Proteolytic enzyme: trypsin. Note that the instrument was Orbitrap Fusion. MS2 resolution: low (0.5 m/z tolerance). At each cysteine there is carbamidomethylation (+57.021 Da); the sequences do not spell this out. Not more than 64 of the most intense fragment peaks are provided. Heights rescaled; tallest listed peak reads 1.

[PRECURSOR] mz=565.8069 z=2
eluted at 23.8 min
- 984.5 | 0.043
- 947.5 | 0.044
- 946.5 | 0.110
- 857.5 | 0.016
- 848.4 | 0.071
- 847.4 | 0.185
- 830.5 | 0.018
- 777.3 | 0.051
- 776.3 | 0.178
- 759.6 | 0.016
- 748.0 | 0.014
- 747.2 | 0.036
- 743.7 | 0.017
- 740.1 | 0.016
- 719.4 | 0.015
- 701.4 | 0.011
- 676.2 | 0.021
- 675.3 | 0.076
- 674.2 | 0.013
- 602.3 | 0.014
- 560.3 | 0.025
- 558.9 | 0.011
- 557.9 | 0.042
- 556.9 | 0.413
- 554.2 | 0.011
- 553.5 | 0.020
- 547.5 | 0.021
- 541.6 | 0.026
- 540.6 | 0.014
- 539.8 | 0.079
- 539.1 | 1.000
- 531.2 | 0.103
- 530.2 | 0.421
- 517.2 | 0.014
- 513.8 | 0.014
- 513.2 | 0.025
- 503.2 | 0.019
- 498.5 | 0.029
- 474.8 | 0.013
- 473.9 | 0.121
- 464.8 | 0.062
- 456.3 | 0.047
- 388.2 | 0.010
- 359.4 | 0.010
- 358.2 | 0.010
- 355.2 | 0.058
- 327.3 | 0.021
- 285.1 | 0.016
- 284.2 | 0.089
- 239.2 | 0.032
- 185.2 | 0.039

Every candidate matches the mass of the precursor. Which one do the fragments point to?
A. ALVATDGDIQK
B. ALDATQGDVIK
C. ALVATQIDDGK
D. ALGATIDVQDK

Selected: A, ALVATDGDIQK. How many b and y ions match? 15 for A, 7 for B, 13 for C and 6 for D.

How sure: near certain, 99%
Fragment assignments: 185.2 (b2) | 284.2 (b3) | 327.3 (a4) | 355.2 (b4) | 388.2 (y3) | 456.3 (b5) | 464.8 (y9-H2O²⁺) | 473.9 (y9²⁺) | 530.2 (y10²⁺) | 556.9 (precursor-H2O²⁺) | 560.3 (y5) | 675.3 (y6) | 676.2 (y6 iso1) | 776.3 (y7) | 777.3 (y7 iso1) | 847.4 (y8) | 848.4 (y8 iso1) | 946.5 (y9) | 947.5 (y9 iso1) | 984.5 (b10)